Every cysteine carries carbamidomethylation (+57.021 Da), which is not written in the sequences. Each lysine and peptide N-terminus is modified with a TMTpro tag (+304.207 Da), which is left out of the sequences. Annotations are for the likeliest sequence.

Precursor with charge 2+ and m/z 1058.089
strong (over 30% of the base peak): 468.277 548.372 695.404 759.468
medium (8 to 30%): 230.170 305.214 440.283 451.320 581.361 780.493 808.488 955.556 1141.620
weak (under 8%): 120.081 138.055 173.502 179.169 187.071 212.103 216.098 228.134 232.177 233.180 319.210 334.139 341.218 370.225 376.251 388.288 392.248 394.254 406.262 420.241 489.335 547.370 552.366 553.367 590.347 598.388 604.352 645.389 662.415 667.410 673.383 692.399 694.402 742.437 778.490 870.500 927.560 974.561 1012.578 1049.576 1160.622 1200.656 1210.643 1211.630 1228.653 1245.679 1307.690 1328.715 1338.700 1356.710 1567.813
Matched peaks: 451.320 y_1, 548.372 y_2, 662.415 y_3, 759.468 y_4, 974.561 y_6, 1160.622 y_8, 1307.690 y_9, 468.277 b_1, 581.361 b_2, 695.404 b_3, 808.488 b_4, 955.556 b_5, 1012.578 b_6, 1141.620 b_7, 1228.653 b_8, 1356.710 b_9, 1567.813 b_11, 645.389 y_3-NH3, 742.437 y_4-NH3, 870.500 y_5-NH3, 1210.643 b_8-H2O, 1211.630 b_8-NH3, 1338.700 b_9-H2O, 440.283 a_1, 553.367 a_2, 667.410 a_3, 780.493 a_4, 927.560 a_5, 1200.656 a_8, 1328.715 a_9, 1049.576 parent-NH3²⁺, 187.071 internal GE, 212.103 internal PN, 216.098 internal SQ, 228.134 internal LN, 334.139 internal FGE, 341.218 internal LNI, 120.081 imm F, 305.214 intact tag
Possible sequences:
* YLNIFGESQPNPK, 99%
Chemical formula: C85[13C]14H153N19[15N]4O27
Matched intensity: 82%
Cleavages seen: 12 of 12
Protein: Electrogenic aspartate/glutamate antiporter SLC25A13, mitochondrial (Slc25a13, F1LZW6)
Residues: 44-56
Protein's organism: Rattus norvegicus
Measured neutral mass: 2114.163 Da
Order not shown by the fragments: none

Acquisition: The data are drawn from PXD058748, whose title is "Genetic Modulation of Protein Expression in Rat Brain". The sample was obtained from Rattus norvegicus. Conditions of this sample: material: whole brain. Digestion was done with trypsin. The mass spectrometer used was Orbitrap Fusion, with HCD as the fragmentation method.